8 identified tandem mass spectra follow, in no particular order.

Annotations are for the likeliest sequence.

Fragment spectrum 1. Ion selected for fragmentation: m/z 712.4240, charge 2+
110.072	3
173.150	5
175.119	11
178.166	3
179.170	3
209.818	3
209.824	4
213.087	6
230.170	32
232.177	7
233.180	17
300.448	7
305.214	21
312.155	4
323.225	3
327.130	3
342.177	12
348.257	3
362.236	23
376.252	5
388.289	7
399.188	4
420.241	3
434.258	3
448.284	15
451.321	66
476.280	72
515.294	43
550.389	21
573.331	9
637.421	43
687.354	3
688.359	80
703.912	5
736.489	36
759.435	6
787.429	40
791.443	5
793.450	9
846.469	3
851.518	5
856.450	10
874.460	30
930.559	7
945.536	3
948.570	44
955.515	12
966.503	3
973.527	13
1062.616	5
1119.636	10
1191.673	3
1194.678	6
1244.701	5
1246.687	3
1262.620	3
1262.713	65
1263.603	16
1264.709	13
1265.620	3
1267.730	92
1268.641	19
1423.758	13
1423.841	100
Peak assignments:
y1 +K[+304.2071] 451.321
y2 +V 550.389
y3 +S 637.421
y4 +V 736.489
y5 +D 851.518
y6 +P 948.570
y7 +N 1062.616
b1 +[+304.2071]-G 362.236
b2 +N 476.280
b3 +P 573.331
b4 +D 688.359
b5 +V 787.429
b6 +S 874.460
b7 +V 973.527
y6-H2O 930.559
b6-H2O 856.450
b7-H2O 955.515
a2 448.284
a5 759.435
a6 846.469
a7 945.536
prec-NH3^2 703.912
prec 1423.841
internal-PD 213.087
internal-PDV 312.155
internal-NPD 327.130
internal-PDVS 399.188
cleaved tag 305.214
Possible identities:
  [+304.2071]-GNPDVSVK[+304.2071] (confidence 0.99)
Mods: a TMTpro tag on the N-terminus and a TMTpro tag on K8
Calculated monoisotopic mass: 1422.8328 Da
Observed mass: 1422.833 Da

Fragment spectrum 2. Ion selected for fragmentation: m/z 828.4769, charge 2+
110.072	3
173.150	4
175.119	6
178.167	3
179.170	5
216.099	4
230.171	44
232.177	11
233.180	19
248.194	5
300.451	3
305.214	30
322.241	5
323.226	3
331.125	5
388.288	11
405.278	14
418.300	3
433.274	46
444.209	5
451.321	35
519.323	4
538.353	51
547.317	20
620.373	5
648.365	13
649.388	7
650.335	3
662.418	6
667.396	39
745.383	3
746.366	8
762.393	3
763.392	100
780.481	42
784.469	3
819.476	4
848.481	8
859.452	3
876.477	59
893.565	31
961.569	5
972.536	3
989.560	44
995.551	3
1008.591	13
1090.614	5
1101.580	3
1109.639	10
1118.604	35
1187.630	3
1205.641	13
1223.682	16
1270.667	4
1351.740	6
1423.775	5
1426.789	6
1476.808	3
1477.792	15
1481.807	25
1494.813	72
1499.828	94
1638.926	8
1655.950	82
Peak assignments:
y1 +K[+304.2071] 451.321
y2 +S 538.353
y3 +E 667.396
y4 +L 780.481
y5 +L 893.565
y6 +D 1008.591
y7 +T 1109.639
y8 +N 1223.682
b1 +[+304.2071]-Q 433.274
b2 +N 547.317
b3 +T 648.365
b4 +D 763.392
b5 +L 876.477
b6 +L 989.560
b7 +E 1118.604
b8 +S 1205.641
y3-H2O 649.388
b4-H2O 745.383
b4-NH3 746.366
b5-NH3 859.452
b6-NH3 972.536
b7-NH3 1101.580
b8-H2O 1187.630
a1 405.278
a2 519.323
a3 620.373
a5 848.481
a6 961.569
a7 1090.614
prec-H2O^2 819.476
prec 1655.950
internal-NT 216.099
internal-NTD 331.125
internal-NTDL 444.209
cleaved tag 305.214
Possible identities:
  [+304.2071]-QNTDLLESK[+304.2071] (confidence 0.99)
Mods: a TMTpro tag on the N-terminus and a TMTpro tag on K9
Calculated monoisotopic mass: 1654.9387 Da
Observed mass: 1654.939 Da

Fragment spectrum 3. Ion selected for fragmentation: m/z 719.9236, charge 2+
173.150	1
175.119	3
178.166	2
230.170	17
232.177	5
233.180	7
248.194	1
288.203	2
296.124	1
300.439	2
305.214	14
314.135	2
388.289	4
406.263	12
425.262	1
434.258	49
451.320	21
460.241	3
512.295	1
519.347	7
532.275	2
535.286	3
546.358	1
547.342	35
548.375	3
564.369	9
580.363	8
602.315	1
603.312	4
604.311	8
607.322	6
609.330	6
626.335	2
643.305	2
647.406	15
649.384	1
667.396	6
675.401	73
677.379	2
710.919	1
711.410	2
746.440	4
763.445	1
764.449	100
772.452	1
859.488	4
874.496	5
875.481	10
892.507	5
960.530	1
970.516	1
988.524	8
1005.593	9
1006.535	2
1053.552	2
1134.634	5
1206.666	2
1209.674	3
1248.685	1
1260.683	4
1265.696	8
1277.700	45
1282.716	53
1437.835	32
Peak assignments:
y1 +K[+304.2071] 451.320
y2 +E 580.363
y3 +S 667.396
y4 +P 764.449
y5 +Q 892.507
y6 +L 1005.593
b1 +[+304.2071]-E 434.258
b2 +L 547.342
b3 +Q 675.401
b4 +P 772.452
b5 +S 859.488
b6 +E 988.524
y3-H2O 649.384
y4-H2O 746.440
y5-H2O 874.496
y5-NH3 875.481
b6-H2O 970.516
a1 406.263
a2 519.347
a3 647.406
a6 960.530
prec-H2O^2 710.919
prec-NH3^2 711.410
internal-PSE-H2O 296.124
internal-PSE 314.135
cleaved tag 305.214
Possible identities:
  [+304.2071]-ELQPSEK[+304.2071] (confidence 0.99)
Mods: a TMTpro tag on the N-terminus and a TMTpro tag on K7
Calculated monoisotopic mass: 1437.8324 Da
Observed mass: 1437.833 Da

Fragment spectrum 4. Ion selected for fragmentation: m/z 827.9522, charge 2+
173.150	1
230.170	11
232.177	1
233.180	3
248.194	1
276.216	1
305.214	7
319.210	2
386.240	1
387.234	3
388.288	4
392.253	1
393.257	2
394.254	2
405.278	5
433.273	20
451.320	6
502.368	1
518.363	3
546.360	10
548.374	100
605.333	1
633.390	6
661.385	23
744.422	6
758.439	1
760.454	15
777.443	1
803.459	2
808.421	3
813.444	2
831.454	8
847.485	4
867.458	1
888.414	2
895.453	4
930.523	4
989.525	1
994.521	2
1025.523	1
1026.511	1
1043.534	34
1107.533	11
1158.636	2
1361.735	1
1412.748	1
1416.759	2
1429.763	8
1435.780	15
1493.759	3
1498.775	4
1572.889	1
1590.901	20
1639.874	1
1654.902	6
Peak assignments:
y1 +K[+304.2071] 451.320
y2 +P 548.374
y4 +PD 760.454
y5 +S 847.485
y6 +M[+15.9949] 994.521
b1 +[+304.2071]-Q 433.273
b2 +L 546.360
b3 +D 661.385
b4 +M[+15.9949] 808.421
b5 +S 895.453
b7 +PD 1107.533
y6-CH4SO 930.523
y8-CH4SO 1158.636
b4-CH4SO 744.422
b5-CH4SO 831.454
b7-CH4SO 1043.534
a1 405.278
a2 518.363
a3 633.390
a5 867.458
prec 1654.902
cleaved tag 305.214
Possible identities:
  [+304.2071]-QLDM[+15.9949]SPDPK[+304.2071] (confidence 0.99)
Mods: a TMTpro tag on the N-terminus, oxidation on M4 and a TMTpro tag on K9
Calculated monoisotopic mass: 1653.8893 Da
Observed mass: 1653.890 Da

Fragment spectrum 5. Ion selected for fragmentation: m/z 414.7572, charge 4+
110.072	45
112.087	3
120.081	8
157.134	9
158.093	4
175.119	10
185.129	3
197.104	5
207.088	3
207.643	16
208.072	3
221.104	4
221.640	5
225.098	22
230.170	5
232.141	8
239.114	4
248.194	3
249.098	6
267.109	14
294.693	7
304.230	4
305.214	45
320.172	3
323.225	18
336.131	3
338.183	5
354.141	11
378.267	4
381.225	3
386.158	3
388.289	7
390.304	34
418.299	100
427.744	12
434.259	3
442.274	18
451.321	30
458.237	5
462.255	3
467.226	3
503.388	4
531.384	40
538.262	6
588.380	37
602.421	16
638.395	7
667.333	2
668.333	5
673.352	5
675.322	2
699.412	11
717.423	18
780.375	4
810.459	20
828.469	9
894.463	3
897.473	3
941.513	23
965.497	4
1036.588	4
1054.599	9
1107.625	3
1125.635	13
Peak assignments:
y1 +K[+304.2071] 451.321
y2 +H 588.380
y2^2 294.693
y3 +E 717.423
y4^2 +H 427.744
y5 +S 941.513
y6 +L 1054.599
y7 +A 1125.635
b1 +[+304.2071]-L 418.299
b2 +L 531.384
b3 +A 602.421
y3-H2O 699.412
y5-H2O^2 462.255
y6-H2O 1036.588
y7-H2O 1107.625
a1 390.304
a2 503.388
internal-LA-CO 157.134
internal-LA 185.129
internal-SH-CO 197.104
internal-SH-H2O 207.088
internal-SH 225.098
internal-HE-CO 239.114
internal-HE-H2O 249.098
internal-HE 267.109
internal-LSH-H2O 320.172
internal-SHE-H2O 336.131
internal-LSH 338.183
internal-SHE 354.141
internal-LSHE 467.226
H immonium 110.072
cleaved tag 305.214
Possible identities:
  [+304.2071]-LLALSHEHK[+304.2071] (confidence 0.99)
Mods: a TMTpro tag on the N-terminus and a TMTpro tag on K9
Calculated monoisotopic mass: 1655.0016 Da
Observed mass: 1655.000 Da

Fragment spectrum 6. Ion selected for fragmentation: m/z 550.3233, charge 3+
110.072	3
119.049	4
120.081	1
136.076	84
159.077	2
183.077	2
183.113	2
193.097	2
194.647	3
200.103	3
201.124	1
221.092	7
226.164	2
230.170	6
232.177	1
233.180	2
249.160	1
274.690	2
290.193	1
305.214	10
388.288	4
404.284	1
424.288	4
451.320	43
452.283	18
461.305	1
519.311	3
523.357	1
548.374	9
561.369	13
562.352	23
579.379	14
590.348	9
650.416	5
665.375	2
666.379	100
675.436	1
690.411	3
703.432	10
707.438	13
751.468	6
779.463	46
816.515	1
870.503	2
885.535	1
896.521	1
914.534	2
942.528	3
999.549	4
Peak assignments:
y1 +K[+304.2071] 451.320
y1^2 226.164
y2 +Q 579.379
y2^2 290.193
y3 +A 650.416
y4 +G 707.438
y5 +Y 870.503
b1 +[+304.2071]-F 452.283
b3 +VD 666.379
b4 +L 779.463
b5 +Y 942.528
b6 +G 999.549
y2-H2O 561.369
y2-NH3 562.352
y4-NH3 690.411
a1 424.288
a2 523.357
a4 751.468
a5 914.534
internal-YG-CO 193.097
internal-AQ 200.103
internal-YG 221.092
F immonium 120.081
Y immonium 136.076
cleaved tag 305.214
Possible identities:
  [+304.2071]-FVDLYGAQK[+304.2071] (confidence 0.99)
Mods: a TMTpro tag on the N-terminus and a TMTpro tag on K9
Calculated monoisotopic mass: 1647.9481 Da
Observed mass: 1647.948 Da

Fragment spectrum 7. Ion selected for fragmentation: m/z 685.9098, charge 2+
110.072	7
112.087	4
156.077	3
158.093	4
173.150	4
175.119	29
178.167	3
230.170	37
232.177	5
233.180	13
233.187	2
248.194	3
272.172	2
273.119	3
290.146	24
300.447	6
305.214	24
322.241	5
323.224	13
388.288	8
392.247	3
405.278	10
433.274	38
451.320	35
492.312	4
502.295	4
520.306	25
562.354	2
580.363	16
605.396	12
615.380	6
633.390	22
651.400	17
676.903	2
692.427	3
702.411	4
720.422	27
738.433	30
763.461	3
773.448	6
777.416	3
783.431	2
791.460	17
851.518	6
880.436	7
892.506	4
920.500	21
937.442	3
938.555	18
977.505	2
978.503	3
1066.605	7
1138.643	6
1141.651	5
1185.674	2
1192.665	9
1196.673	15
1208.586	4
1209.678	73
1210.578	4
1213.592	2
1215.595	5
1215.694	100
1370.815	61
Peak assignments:
y1 +K[+304.2071] 451.320
y2 +E 580.363
y3 +A 651.400
y4 +S 738.433
y5 +L 851.518
y6 +S 938.555
b1 +[+304.2071]-Q 433.274
b2 +S 520.306
b3 +L 633.390
b4 +S 720.422
b5 +A 791.460
b6 +E 920.500
y2-H2O 562.354
b2-H2O 502.295
b3-H2O 615.380
b4-H2O 702.411
b5-H2O 773.448
a1 405.278
a2 492.312
a3 605.396
a4 692.427
a5 763.461
a6 892.506
prec-H2O^2 676.903
prec 1370.815
cleaved tag 305.214
Possible identities:
  [+304.2071]-QSLSAEK[+304.2071] (confidence 0.99)
Mods: a TMTpro tag on the N-terminus and a TMTpro tag on K7
Calculated monoisotopic mass: 1369.8062 Da
Observed mass: 1369.805 Da

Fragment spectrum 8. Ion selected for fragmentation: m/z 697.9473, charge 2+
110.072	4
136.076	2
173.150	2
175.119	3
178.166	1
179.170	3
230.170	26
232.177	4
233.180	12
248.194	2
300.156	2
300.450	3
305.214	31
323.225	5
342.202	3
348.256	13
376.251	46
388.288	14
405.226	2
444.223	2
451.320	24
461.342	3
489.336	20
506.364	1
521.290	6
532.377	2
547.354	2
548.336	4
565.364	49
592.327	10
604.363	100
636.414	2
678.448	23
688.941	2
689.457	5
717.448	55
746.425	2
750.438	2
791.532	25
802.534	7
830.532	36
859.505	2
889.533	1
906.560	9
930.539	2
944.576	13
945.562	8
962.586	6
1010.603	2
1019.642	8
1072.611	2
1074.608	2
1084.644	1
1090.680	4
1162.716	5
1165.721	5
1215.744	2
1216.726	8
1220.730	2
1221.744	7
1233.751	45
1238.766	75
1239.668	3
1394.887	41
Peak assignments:
y1 +K[+304.2071] 451.320
y2 +N 565.364
y3 +I 678.448
y4 +L 791.532
y5 +D 906.560
y6 +L 1019.642
b1 +[+304.2071]-A 376.251
b2 +L 489.336
b3 +D 604.363
b4 +L 717.448
b5 +I 830.532
b6 +N 944.576
y2-H2O 547.354
y2-NH3 548.336
y5-NH3 889.533
a1 348.256
a2 461.342
a4 689.457
a5 802.534
prec-H2O^2 688.941
prec 1394.887
internal-LDL 342.202
cleaved tag 305.214
Possible identities:
  [+304.2071]-ALDLINK[+304.2071] (confidence 0.99)
Mods: a TMTpro tag on the N-terminus and a TMTpro tag on K7
Calculated monoisotopic mass: 1393.8790 Da
Observed mass: 1393.880 Da

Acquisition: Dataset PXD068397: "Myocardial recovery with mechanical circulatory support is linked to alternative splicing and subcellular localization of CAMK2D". Sampled organism(s): Homo sapiens. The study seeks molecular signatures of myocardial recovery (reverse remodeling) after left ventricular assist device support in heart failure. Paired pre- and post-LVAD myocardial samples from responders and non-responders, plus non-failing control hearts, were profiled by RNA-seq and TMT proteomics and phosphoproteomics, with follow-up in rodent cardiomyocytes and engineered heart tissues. The peptides come from proteins digested with trypsin. MS/MS acquired on Q Exactive HF-X. Peaks come from MaxQuant's processed lists, in which most multiply charged fragments are given as 1+.